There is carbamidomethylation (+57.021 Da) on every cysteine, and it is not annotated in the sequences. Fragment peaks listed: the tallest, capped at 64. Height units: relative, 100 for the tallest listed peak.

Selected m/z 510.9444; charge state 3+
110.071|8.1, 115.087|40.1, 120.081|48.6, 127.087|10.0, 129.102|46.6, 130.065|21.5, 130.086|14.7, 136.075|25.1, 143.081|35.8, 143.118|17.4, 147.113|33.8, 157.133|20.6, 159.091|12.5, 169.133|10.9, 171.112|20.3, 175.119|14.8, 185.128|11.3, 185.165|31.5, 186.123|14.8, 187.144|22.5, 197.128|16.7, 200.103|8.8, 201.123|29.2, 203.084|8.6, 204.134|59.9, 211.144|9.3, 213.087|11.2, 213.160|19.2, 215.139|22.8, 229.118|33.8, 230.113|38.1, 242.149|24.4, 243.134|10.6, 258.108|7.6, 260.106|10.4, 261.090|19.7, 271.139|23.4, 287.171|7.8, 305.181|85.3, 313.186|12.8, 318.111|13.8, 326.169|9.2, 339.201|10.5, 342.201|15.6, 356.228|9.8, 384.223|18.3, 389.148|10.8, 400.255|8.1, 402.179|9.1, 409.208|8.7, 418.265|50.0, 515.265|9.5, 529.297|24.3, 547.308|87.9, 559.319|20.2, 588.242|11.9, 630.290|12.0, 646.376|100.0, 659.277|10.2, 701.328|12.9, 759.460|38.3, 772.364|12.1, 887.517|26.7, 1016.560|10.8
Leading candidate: AAIGAMEGALVELTGK
Match probability: 0.99
Formula: C66H115N17O22S
Precursor error: -0.6 ppm
Source protein: Extracellular solute-binding protein family 1 (Cthe_1020, A3DE73)
Position in protein: 118-133
Taxon: Acetivibrio thermocellus
Peak labels: a2 at 115.087 | y1-18 at 129.102 | y1-17 at 130.086 | b2 at 143.081 | internal IG-28 at 143.118 | y1 at 147.113 | internal AI-28 at 157.133 | internal IG at 171.112 | internal AI at 185.128 | internal LV-28 at 185.165 | y2-18 at 186.123 | internal LT-28 at 187.144 | internal LT-18 at 197.128 | y4-17(2+) at 201.123 | internal AM at 203.084 | y2 at 204.134 | internal LV at 213.160 | internal LT at 215.139 | internal VE at 229.118 | internal AIG at 242.149 | internal EL at 243.134 | internal EGA at 258.108 | internal GAM at 260.106 | internal ME at 261.090 | y3-18 at 287.171 | y3 at 305.181 | b4 at 313.186 | internal MEG at 318.111 | internal LVE at 342.201 | a5 at 356.228 | b5 at 384.223 | internal GAME at 389.148 | y4-18 at 400.255 | y4 at 418.265 | b6 at 515.265 | y5-18 at 529.297 | y5 at 547.308 | y6 at 646.376 | b8 at 701.328 | y7 at 759.460 | b9 at 772.364 | y9 at 887.517 | y10 at 1016.560

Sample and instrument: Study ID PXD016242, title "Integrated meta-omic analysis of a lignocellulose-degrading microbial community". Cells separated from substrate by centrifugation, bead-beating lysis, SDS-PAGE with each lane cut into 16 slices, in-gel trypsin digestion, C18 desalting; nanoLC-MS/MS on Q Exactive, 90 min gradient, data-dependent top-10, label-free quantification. Sample details: organism: SEM1b microbial consortium (Ruminiclostridium thermocellum, Coprothermobacter proteolyticus, Methanothermobacter thermautotrophicus and others); material: cells from culture; medium: spruce cellulose medium; time: 18 h. The protein sample was treated with trypsin for digestion. Spectra from Q Exactive, fragmentation method HCD.